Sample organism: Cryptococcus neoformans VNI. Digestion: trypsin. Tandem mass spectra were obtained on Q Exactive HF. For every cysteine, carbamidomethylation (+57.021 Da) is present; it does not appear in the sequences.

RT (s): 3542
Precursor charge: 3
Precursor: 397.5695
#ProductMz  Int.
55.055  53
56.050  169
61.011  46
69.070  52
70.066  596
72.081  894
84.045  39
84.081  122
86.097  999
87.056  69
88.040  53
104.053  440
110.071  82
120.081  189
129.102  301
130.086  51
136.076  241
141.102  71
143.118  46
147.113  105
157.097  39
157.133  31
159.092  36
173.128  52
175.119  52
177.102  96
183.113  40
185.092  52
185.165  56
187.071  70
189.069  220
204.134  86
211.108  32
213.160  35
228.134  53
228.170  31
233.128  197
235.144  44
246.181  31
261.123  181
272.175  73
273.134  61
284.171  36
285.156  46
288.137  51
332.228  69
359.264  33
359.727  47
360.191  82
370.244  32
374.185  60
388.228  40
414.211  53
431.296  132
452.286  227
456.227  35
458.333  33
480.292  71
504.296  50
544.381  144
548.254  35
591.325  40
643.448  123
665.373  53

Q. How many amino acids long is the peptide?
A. Residue count: 11.

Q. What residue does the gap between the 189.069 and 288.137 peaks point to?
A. Subtraction gives 99.068, which matches the residue mass of valine (V) (99.068).

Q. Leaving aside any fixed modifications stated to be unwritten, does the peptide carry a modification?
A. No, nothing to report.

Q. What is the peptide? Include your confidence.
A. MGVPYVIVKGK
P(correct): 99%
Close rivals: nothing close

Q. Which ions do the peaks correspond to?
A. {"147.113": "y1", "204.134": "y2", "332.228": "y3", "431.296": "y4", "544.381": "y5", "643.448": "y6", "452.286": "y8++", "189.069": "b2", "288.137": "b3", "548.254": "b5", "129.102": "y1-H2O", "130.086": "y1-NH3", "157.097": "internal-GV", "185.165": "internal-VI-CO", "213.160": "internal-VI", "228.170": "internal-VK", "233.128": "internal-PY-CO", "261.123": "internal-PY", "360.191": "internal-VPY", "70.066": "immonium P", "72.081": "immonium V", "84.081": "immonium K-NH3", "86.097": "immonium L/I", "104.053": "immonium M", "136.076": "immonium Y"}

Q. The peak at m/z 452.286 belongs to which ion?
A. m/z 452.286 is y8++: the last 8 residues (PYVIVKGK), charge 2+.

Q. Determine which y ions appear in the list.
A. y1, y2, y3, y4, y5, y6 and y8.

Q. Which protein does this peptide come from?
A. 60S ribosomal protein L8 (CNAG_05555, J9VX05), residues 175 to 185.

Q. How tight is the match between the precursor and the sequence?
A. The m/z calculates to 397.5704, so the error is -2.2 ppm.